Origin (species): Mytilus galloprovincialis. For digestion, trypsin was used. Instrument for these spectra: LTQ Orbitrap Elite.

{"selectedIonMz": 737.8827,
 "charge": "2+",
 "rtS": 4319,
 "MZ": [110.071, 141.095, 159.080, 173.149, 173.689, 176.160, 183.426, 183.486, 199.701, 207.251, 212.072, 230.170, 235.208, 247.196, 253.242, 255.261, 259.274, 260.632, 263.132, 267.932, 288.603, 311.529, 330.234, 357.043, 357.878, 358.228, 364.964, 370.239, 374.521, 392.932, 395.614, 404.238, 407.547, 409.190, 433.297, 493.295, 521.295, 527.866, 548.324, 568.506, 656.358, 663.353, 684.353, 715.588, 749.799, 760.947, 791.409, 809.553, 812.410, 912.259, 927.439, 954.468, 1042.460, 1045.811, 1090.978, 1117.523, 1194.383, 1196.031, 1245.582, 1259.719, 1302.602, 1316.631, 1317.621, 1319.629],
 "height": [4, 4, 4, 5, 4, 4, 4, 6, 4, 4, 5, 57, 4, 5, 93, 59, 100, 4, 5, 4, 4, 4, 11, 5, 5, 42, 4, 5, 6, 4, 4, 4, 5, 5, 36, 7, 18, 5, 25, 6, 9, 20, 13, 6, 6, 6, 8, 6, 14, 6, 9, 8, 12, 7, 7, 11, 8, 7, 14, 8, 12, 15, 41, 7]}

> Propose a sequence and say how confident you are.
[+229.1629]-QYYQN[+0.9840]DGK[+229.1629]
Confidence: 99%
Next best: none

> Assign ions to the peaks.
intact tag at 230.17, a1 at 330.23, b1 at 358.23, y2 at 433.30, a2 at 493.30, b2 at 521.30, y3 at 548.32, a3 at 656.36, y4 at 663.35, b3 at 684.35, y5 at 791.41, b4 at 812.41, b5 at 927.44, y6 at 954.47, b6 at 1042.46, y7 at 1117.52

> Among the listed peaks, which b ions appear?
b1, b2, b3, b4, b5 and b6.